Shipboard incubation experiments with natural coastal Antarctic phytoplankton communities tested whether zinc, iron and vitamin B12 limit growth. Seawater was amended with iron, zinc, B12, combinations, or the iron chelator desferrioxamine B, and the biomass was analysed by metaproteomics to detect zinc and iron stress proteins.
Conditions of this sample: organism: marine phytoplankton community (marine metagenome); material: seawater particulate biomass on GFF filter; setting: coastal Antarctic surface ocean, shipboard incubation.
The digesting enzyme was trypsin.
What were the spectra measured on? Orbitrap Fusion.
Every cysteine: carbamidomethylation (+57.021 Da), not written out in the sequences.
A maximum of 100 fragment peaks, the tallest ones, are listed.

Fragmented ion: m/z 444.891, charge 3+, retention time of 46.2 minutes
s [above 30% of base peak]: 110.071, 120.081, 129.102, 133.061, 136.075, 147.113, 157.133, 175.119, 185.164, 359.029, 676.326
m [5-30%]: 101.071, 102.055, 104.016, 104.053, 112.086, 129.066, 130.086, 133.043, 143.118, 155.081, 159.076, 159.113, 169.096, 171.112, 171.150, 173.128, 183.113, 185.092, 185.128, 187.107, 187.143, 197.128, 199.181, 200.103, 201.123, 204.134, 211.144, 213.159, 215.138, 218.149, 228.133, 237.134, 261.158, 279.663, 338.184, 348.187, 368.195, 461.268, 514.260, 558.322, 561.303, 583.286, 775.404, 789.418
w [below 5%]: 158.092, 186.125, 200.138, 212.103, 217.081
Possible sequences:
  RLEDCTPLSGGK, confident
Formula: C54H93N17O20S
Share of listed intensity explained: 25%
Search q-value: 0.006
Peak labels: imm E = 102.055; imm R-17 = 112.086; y1-18 = 129.102; y1-17 = 130.086; imm C(cam) = 133.043; y1 = 147.113; y2-18 = 186.125; y2-17 = 187.107; y2 = 204.134; y3 = 261.158; y6^2 = 279.663; y4 = 348.187; y5 = 461.268; b4 = 514.260; y6 = 558.322